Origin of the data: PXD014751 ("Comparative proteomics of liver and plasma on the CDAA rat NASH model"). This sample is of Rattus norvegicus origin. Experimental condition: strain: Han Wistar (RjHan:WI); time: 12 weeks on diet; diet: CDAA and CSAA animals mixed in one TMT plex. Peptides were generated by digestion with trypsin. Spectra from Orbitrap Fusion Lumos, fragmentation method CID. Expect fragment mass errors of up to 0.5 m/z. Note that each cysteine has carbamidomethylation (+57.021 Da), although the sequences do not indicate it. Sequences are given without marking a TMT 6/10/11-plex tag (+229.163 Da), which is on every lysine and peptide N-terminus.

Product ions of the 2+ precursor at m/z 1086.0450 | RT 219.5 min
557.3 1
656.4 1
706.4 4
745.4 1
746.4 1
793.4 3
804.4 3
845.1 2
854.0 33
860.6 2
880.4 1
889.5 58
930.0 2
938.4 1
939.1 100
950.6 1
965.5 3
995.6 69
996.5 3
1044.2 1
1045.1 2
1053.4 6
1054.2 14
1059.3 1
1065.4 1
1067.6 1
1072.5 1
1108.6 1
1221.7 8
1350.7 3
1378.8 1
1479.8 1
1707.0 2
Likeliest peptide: QGQYSPM(ox)AIEEQVAVIY
Estimated confidence: very likely, 90%
Runners-up: none close
Calculated mass: 2170.0819 Da
Precursor error: -3.0 ppm
Backbone bonds with an ion: 7 of 16
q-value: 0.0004
Termini: one end was not made by the enzyme
Peak labels:
ion	m/z
b4	706.4
b5	793.4
y7-NH3	804.4
b8	1108.6
b9	1221.7
b10	1350.7
b11	1479.8
b13	1707.0